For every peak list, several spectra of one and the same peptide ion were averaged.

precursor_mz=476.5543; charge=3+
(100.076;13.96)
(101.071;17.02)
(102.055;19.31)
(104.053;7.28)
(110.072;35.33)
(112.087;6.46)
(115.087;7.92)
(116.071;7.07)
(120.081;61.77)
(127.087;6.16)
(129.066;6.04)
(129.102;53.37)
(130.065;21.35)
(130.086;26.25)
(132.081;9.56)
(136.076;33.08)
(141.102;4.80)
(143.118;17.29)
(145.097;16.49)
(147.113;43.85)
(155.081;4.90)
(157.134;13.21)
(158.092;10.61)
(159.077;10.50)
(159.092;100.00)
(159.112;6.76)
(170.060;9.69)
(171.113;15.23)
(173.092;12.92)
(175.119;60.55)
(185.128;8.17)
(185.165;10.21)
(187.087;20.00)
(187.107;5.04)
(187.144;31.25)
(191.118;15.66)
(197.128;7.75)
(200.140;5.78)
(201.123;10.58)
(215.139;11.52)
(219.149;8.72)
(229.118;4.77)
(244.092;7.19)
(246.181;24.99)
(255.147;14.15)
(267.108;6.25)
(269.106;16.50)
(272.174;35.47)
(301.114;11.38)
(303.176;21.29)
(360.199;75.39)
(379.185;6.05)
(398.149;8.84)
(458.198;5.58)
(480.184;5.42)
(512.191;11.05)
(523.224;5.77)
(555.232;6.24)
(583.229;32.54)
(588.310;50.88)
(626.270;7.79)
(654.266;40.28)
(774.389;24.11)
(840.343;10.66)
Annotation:
mz,ion
101.071,imm. Q
102.055,imm. E
104.053,imm. M
110.072,imm. H
112.087,imm. R-NH3
158.092,y1-NH3
159.092,imm. W
175.119,y1
201.123,internal LD-CO
229.118,internal LD
244.092,internal EN
267.108,internal HE
269.106,b2
301.114,internal DGQ
303.176,y2
360.199,y3
379.185,y6-NH3++
398.149,b3
458.198,y4-NH3
512.191,b4
555.232,a5
583.229,b5
588.310,y5
626.270,a6
654.266,b6
774.389,y6
840.343,b7
ID: MHENAAWLDGQR
Confidence: 99%
Modified residues: none; Theoretical neutral mass: 1426.6412 Da; Share of listed intensity explained: 50%; Cleavages seen: 9 of 11; Protein match: Phosphoribosylglycinamide formyltransferase (purN, P08179); Position in protein: 191-202; Order not shown by the fragments: M1-H2, L8-D9

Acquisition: The sample analysed here came from Escherichia coli. Fragmentation mode: HCD.